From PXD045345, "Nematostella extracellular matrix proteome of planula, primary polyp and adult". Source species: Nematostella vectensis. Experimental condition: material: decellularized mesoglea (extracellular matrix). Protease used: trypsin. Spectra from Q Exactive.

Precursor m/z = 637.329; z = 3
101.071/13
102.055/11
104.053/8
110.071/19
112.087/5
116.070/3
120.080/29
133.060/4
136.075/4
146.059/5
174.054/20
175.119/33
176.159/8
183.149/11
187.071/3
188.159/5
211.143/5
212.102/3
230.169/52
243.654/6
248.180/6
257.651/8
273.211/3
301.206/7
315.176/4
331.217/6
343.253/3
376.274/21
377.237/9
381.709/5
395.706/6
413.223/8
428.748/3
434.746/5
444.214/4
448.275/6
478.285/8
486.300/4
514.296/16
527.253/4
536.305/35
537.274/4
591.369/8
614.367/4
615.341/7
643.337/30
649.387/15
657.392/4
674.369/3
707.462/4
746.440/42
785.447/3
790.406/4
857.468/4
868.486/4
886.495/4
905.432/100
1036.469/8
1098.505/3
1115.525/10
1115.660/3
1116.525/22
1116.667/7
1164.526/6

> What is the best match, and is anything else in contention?
- (tmt)-FHEFDMQPLC(cam)K(tmt) (99%)

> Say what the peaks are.
y(1) 376.274
y(2) 536.305
y(3) 649.387
y(4) 746.440
b(1) 377.237
b(2) 514.296
b(2)++ 257.651
b(3) 643.337
b(4) 790.406
b(4)++ 395.706
b(5) 905.432
b(6) 1036.469
b(7) 1164.526
y(5)-NH3 857.468
b(5)-H2O++ 444.214
a(2) 486.300
a(3) 615.341
internal-PL-CO 183.149
internal-PL 211.143
immonium Q 101.071
immonium E 102.055
immonium M 104.053
immonium H 110.071
immonium F 120.080
intact tag 230.169

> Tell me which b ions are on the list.
b1, b2, b3, b4, b5, b6 and b7.

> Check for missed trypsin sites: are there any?
It has none.

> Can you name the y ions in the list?
y1, y2, y3 and y4.